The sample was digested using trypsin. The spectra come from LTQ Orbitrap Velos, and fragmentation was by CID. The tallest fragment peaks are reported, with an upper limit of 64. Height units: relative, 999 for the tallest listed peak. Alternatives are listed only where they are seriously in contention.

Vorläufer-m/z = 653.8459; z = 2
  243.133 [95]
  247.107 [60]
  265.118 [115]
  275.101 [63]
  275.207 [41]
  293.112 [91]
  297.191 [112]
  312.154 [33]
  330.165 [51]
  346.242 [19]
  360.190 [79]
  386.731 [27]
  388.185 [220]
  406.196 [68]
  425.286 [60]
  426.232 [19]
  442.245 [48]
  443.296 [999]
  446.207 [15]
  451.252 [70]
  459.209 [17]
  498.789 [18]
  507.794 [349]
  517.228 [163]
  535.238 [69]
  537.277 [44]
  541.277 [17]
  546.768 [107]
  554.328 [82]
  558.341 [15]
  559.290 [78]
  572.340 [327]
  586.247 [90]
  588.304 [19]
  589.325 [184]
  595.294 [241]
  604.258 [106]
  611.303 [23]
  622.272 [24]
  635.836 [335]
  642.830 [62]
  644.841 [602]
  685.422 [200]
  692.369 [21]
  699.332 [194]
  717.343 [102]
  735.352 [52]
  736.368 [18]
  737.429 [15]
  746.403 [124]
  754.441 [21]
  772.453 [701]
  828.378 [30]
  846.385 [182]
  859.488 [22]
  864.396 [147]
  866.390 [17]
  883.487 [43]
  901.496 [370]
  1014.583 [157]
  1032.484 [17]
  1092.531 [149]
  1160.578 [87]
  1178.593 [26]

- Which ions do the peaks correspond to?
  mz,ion
275.21,y2 +KK
346.24,y3 +A
443.30,y4 +P
572.34,y5 +E
685.42,y6 +L
772.45,y7 +S
386.73,y7²⁺
901.50,y8 +E
451.25,y8²⁺
1014.58,y9 +L
507.79,y9²⁺
589.33,y10²⁺ +Y
293.11,b2 +EY
406.20,b3 +L
535.24,b4 +E
622.27,b5 +S
735.35,b6 +L
864.40,b7 +E
1032.48,b9 +PA
1160.58,b10 +K
425.29,y4-H2O
554.33,y5-H2O
754.44,y7-H2O
883.49,y8-H2O
442.25,y8-H2O²⁺
498.79,y9-H2O²⁺
275.10,b2-H2O
388.19,b3-H2O
517.23,b4-H2O
604.26,b5-H2O
717.34,b6-H2O
846.39,b7-H2O
265.12,a2
644.84,precursor-H2O²⁺
243.13,internal LE
297.19,internal PAK
312.15,internal LES-H2O
330.17,internal LES
426.23,internal EPAK
459.21,internal ESLE

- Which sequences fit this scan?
  1. EYLESLEPAKK (firm)